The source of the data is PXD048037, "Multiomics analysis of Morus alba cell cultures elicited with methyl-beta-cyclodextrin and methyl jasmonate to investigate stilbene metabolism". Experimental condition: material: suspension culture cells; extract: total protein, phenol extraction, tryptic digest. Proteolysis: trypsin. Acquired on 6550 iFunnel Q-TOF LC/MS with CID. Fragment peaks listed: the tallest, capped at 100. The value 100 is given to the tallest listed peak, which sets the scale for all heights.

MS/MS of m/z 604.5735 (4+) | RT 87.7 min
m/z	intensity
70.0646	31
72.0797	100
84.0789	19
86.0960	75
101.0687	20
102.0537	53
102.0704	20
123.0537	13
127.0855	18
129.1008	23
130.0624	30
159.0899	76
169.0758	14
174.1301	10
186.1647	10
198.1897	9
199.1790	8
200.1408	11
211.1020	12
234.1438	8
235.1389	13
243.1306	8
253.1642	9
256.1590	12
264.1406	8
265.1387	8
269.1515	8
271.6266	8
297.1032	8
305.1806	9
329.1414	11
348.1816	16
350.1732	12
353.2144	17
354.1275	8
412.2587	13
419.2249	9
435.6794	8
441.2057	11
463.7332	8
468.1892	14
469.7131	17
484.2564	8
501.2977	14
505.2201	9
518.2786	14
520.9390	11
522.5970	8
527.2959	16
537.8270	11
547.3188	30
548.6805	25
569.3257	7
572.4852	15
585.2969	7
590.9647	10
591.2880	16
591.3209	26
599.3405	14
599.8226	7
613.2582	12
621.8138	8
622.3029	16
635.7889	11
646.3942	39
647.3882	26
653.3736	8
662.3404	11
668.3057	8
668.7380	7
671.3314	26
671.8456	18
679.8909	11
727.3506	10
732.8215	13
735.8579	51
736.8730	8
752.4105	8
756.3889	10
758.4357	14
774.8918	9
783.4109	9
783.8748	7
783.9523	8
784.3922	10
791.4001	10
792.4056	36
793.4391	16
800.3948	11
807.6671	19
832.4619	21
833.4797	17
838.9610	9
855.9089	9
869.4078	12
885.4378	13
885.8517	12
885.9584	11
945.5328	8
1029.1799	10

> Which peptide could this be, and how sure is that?
KAALYVWLEVEAHQFEPVASK
Probability: 0.99

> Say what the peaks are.
72.0797 is imm. V, 159.0899 is imm. W, 86.0960 is imm. L/I, 102.0537 is imm. E, 735.8579 is y13^2, 646.3942 is b6, 792.4056 is y14^2, 70.0646 is imm. P, 547.3188 is b5, 671.3314 is y12^2, 129.1008 is y1-H2O, 832.4619 is b7, 127.0855 is b3-H2O^2, 348.1816 is y9^3, 501.2977 is y5, 885.4378 is y15^2, 662.3404 is y12-H2O^2, 200.1408 is b2, 727.3506 is y13-NH3^2, 253.1642 is b3-H2O, 305.1806 is y3, 783.4109 is y14-H2O^2, 419.2249 is AALY internal, 234.1438 is y2, 621.8138 is y11^2

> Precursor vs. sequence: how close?
Expected m/z 604.5731; deviation +0.6 ppm.

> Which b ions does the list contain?
b2, b5, b6 and b7.

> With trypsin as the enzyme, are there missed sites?
1 (after K1).